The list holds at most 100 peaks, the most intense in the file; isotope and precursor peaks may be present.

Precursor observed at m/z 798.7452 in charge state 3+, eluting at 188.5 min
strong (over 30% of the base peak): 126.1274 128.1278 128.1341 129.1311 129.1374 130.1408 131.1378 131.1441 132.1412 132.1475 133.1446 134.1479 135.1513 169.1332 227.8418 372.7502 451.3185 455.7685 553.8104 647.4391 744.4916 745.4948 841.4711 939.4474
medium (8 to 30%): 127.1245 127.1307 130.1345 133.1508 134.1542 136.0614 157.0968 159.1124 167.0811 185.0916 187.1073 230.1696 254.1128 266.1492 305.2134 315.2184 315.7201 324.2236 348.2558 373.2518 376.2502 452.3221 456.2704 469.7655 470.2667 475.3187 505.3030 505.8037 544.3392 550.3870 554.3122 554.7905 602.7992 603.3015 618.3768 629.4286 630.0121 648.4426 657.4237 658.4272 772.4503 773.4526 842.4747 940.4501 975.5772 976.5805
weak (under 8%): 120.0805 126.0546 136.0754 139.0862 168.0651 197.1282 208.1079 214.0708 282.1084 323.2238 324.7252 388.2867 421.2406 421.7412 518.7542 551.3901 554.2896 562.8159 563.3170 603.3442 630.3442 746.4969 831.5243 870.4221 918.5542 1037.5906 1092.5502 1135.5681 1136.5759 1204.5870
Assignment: [+304.2071]-AVS[+79.9663]LDS[+79.9663]PVSVGSSPPVK[+304.2071] - 99%
PTMs: a TMTpro tag on the N-terminus, phosphorylation on S3, phosphorylation on S6 and a TMTpro tag on K17 | Elemental formula: C87[13C]14H172N20[15N]4O37P2 | Calculated monoisotopic mass: 2393.2142 Da | Error: -0.2 ppm | Backbone bonds with an ion: 10 of 16 | Protein: Nuclear receptor coactivator 3 (NCOA3, Q9Y6Q9) | Taxon: Homo sapiens | Neutral mass: 2393.214 Da | Residues whose order the peaks leave open: S3-D5, S6-V10
Assigned peaks: 126.1274 reporter; 127.1245 reporter; 127.1307 reporter; 128.1278 reporter; 128.1341 reporter; 129.1311 reporter; 129.1374 reporter; 130.1345 reporter; 130.1408 reporter; 131.1378 reporter; 131.1441 reporter; 132.1412 reporter; 132.1475 reporter; 133.1446 reporter; 133.1508 reporter; 134.1479 reporter; 134.1542 reporter; 135.1513 reporter; 157.0968 int(VG); 159.1124 int(VS-CO); 167.0811 int(SP-H2O); 169.1332 int(PV-CO); 185.0916 int(SP); 187.1073 int(VS); 197.1282 int(PV); 305.2134 cleaved tag; 324.2236 y3^2; 324.7252 y3^2 M+1; 348.2558 a1; 372.7502 y4^2; 373.2518 y4^2 M+1; 376.2502 b1; 451.3185 y1; 452.3221 y1 M+1; 475.3187 b2; 544.3392 b3-H3PO4; 550.3870 y2; 551.3901 y2 M+1; 629.4286 y3-H2O; 647.4391 y3; 648.4426 y3 M+1; 657.4237 b4-H3PO4; 658.4272 b4-H3PO4 M+1; 744.4916 y4; 745.4948 y4 M+1; 746.4969 y4 M+2; 772.4503 b5-H3PO4; 773.4526 b5-H3PO4 M+1; 831.5243 y5; 870.4221 b5; 918.5542 y6; 939.4474 b6-H3PO4; 940.4501 b6-H3PO4 M+1; 975.5772 y7; 976.5805 y7 M+1; 1135.5681 b8-H3PO4; 1136.5759 b8-H3PO4 M+1

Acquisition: Sample organism: Homo sapiens. Conditions of this sample: method: TMTpro 18-plex, Orbitrap HCD MS2. Peptides were generated by digestion with trypsin. Fragmented by HCD.